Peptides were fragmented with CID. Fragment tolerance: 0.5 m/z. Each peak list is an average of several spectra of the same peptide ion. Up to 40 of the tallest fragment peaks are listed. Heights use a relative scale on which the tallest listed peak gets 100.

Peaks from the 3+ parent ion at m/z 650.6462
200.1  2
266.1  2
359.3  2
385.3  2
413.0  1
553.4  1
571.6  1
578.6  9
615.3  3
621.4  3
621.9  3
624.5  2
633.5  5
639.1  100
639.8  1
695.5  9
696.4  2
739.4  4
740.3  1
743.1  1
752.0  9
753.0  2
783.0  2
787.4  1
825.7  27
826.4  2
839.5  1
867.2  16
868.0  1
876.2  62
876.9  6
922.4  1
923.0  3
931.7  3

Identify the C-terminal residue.
K, lysine.

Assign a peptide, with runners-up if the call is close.
AQTFLFTSESVGEGHPDK
Confidence: confident

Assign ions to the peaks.
y7: 739.4
y12^2: 621.9
y13^2: 695.5
y14^2: 752.0
y15^2: 825.7
y16^2: 876.2
y16-H2O^2: 867.2
y16-H2O^3: 578.6
y7+i: 740.3